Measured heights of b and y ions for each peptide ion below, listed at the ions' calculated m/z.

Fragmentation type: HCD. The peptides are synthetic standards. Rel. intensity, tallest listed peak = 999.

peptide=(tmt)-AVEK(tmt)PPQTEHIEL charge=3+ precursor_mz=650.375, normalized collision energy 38
261.145 10 y(2)
301.207 40 b(1)
400.276 30 b(2)
443.792 360 b(4) 2+
492.318 70 b(5) 2+
511.287 60 y(4)
529.318 50 b(3)
604.874 250 b(7) 2+
655.398 190 b(8) 2+
710.904 80 y(10) 2+
719.919 999 b(9) 2+
788.448 130 b(10) 2+
886.576 40 b(4)
1063.542 10 y(9)

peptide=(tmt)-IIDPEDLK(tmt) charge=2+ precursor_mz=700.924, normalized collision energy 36
343.254 350 b(1)
376.276 150 y(1)
415.745 10 y(5) 2+
456.338 150 b(2)
489.360 420 y(2)
571.365 999 b(3)
604.387 90 y(3)
733.429 30 y(4)
797.461 30 b(5)
830.482 899 y(5)
912.488 180 b(6)
945.509 110 y(6)
1025.572 30 b(7)
1058.593 130 y(7)

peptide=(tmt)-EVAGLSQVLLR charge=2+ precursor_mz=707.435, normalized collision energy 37
175.119 719 y(1)
288.203 90 y(2)
359.213 999 b(1)
401.287 80 y(3)
458.281 500 b(2)
500.355 80 y(4)
529.318 320 b(3)
586.340 529 b(4)
628.414 60 y(5)
699.424 739 b(5)
715.446 220 y(6)
786.456 320 b(6)
828.530 90 y(7)
885.552 490 y(8)
914.514 829 b(7)
956.589 909 y(9)
1013.583 679 b(8)
1055.657 959 y(10)
1126.667 370 b(9)
1239.751 250 b(10)

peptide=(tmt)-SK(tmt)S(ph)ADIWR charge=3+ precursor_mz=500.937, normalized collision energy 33
175.119 60 y(1)
337.734 10 b(2) 2+
361.198 10 y(2)
474.282 999 y(3)
514.265 90 b(5) 2+
570.807 30 b(6) 2+
660.346 20 y(5)
663.847 10 b(7) 2+

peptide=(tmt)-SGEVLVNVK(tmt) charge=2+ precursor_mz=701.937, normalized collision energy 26
317.202 320 b(1)
374.224 80 b(2)
376.276 879 y(1)
475.344 310 y(2)
503.266 889 b(3)
589.387 999 y(3)
602.335 619 b(4)
688.456 699 y(4)
715.419 799 b(5)
801.540 629 y(5)
814.487 799 b(6)
900.608 519 y(6)
928.530 470 b(7)
1027.599 460 b(8)
1086.672 310 y(8)

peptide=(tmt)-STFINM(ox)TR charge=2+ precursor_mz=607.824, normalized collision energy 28
175.119 999 y(1)
276.167 260 y(2)
317.202 629 b(1)
418.250 370 b(2)
565.318 789 b(3)
678.402 729 b(4)
792.445 589 b(5)
797.397 140 y(6)
898.445 160 y(7)
939.481 170 b(6)
1040.528 190 b(7)

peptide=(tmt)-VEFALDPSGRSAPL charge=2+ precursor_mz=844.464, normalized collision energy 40
229.155 360 y(2)
300.192 20 y(3)
329.239 360 b(1)
458.281 450 b(2)
543.325 20 y(5)
600.346 30 y(6)
605.350 210 b(3)
651.356 20 b(10) 2+
676.387 220 b(4)
687.378 10 y(7)
784.431 999 y(8)
789.471 90 b(5)
899.458 10 y(9)
904.498 350 b(6)
1083.579 20 y(11)
1230.648 20 y(12)
1359.690 20 y(13)